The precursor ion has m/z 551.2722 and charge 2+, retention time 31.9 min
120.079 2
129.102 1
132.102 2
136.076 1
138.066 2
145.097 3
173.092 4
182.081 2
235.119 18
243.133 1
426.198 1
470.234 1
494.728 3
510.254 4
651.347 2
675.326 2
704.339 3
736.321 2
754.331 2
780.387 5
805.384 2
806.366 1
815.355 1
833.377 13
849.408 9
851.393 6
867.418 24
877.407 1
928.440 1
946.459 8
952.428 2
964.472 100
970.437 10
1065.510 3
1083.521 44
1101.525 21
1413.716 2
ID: HPSERSFEL, 0.99
Precursor mass error: +4.3 ppm
Bond coverage: 5 of 8
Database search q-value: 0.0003
Order taken from the database: R5-E8
Peak annotations:
* 120.079 = F immonium
* 132.102 = y1
* 235.119 = b2
* 243.133 = y2-H2O
* 470.234 = int. PSER
* 651.347 = y5
* 704.339 = int. PSERSF
* 780.387 = y6
* 849.408 = y7-H2O
* 867.418 = y7
* 946.459 = y8-H2O
* 952.428 = b8-H2O
* 964.472 = y8
* 970.437 = b8
* 1101.525 = precursor

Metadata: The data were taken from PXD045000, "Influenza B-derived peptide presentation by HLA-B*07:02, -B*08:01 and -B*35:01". The sample derives from Homo sapiens. Sample details: strain: C1R.B*35:01; material: B-lymphoblastoid cells; genotype: transfected with HLA-B*35:01; treatment: uninfected; extract: HLA class I peptides immunopurified with W6/32 antibody; fraction: pool 8. Digestion protocol: none (no protease). Analysis was carried out on Q Exactive.